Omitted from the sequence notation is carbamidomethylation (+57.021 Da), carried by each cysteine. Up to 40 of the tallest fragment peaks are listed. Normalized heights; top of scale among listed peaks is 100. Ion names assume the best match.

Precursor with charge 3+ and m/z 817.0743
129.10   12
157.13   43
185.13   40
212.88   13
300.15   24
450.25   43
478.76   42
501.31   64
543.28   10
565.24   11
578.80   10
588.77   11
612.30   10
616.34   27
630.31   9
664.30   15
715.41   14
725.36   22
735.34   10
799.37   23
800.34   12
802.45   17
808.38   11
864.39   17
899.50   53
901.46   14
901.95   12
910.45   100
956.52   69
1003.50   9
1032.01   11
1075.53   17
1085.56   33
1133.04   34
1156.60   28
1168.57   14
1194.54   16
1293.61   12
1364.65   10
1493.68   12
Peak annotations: 910.45 (y17++), 956.52 (y9+), 501.31 (y4+), 899.50 (y8+), 157.13 (a2+), 450.25 (y8++), 478.76 (y9++), 185.13 (b2+), 1133.04 (y22++), 1085.56 (y10+), 1156.60 (y11+), 616.34 (y5+), 300.15 (b3+), 1075.53 (y21++), 802.45 (y7+), 1194.54 (b12+), 664.30 (PHDSQV internal), 715.41 (y6+), 1168.57 (y23++), 1293.61 (b13+), 129.10 (y1-H2O+), 1493.68 (b15+), 901.95 (y17-NH3++), 1032.01 (y20++), 565.24 (PHDSQ internal), 588.77 (b12-H2O++), 543.28 (y10++), 1364.65 (b14+), 578.80 (y11++), 612.30 (b7-H2O+), 630.31 (b7+), 1003.50 (y19++)
Best candidate: LADSGSVPHDSQVAEGPSVDTRPK
Confidence: 0.99
Could also be: nothing close
Mods: none
Chemical formula: C102H165N31O39
Precursor mass error: +5.3 ppm
Share of listed intensity explained: 87%
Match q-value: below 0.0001
Protein's organism: Homo sapiens
Order not fixed by the main ion series: S6-V7, P8-Q12, T21-K24

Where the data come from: The sample was sourced from Homo sapiens. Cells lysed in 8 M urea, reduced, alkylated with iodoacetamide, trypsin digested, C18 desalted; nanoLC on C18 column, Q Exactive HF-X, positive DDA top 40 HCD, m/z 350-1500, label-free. Sample conditions: strain: RD cell line; EV-A71 strain H; material: cells; medium: DMEM with 2% FBS; treatment: EV-A71 infection + Pien Tze Huang; dose: 20 µg/mL Pien Tze Huang; MOI 0.01; time: 24 h. The sample was digested using trypsin. Acquired with HCD fragmentation.